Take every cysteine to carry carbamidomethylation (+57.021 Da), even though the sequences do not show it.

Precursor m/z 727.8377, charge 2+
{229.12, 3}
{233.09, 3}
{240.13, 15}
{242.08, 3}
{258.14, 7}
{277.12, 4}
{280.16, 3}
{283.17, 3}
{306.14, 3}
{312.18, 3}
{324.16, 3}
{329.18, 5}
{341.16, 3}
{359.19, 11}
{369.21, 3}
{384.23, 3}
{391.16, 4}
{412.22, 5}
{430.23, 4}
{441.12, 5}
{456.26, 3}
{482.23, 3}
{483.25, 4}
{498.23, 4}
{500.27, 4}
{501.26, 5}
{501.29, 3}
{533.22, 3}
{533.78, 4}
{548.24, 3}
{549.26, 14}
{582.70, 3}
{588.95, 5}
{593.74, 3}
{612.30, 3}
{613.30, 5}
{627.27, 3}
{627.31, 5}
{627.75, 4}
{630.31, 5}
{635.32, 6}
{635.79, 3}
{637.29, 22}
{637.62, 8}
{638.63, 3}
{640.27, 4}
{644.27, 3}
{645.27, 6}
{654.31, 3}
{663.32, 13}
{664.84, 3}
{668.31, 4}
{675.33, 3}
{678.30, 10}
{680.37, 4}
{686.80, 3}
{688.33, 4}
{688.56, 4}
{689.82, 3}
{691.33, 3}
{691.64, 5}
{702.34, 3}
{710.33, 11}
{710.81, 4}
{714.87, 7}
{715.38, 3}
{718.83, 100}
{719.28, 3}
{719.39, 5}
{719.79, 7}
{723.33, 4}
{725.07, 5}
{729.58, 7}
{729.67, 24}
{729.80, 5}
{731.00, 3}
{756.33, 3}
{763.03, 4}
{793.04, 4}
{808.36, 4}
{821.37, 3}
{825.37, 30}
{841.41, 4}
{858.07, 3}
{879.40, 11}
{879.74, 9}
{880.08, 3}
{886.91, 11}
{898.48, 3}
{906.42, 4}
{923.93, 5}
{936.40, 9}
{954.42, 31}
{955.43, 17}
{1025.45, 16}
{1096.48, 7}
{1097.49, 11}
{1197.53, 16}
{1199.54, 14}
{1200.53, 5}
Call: EKTAAEFEAESSR
Certainty: 0.99
Modified residues: none
Chemical formula: C60H95N17O25
Calculated mass: 1453.6685 Da
Error: -5.3 ppm
Bond coverage: 8 of 12
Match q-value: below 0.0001
Precursor neutral mass: 1453.661 Da
Fragment ions:
718.83 precursor-H2O(2+)
954.42 y8
825.37 y7
1197.53 y11
1025.45 y9
240.13 b2-H2O
549.26 y5
663.32 y12(2+)
359.19 b3
678.30 y6
936.40 y8-H2O
1096.48 y10
258.14 b2
630.31 b6
412.22 b4-H2O
501.26 b5
906.42 b8
483.25 b5-H2O
430.23 b4
277.12 internal EF
654.31 y12-H2O(2+)
612.30 b6-H2O

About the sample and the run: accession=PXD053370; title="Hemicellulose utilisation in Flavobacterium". Organism: Flavobacterium sp. F52. Peptides were generated by digestion with trypsin. Source instrument: Orbitrap Fusion.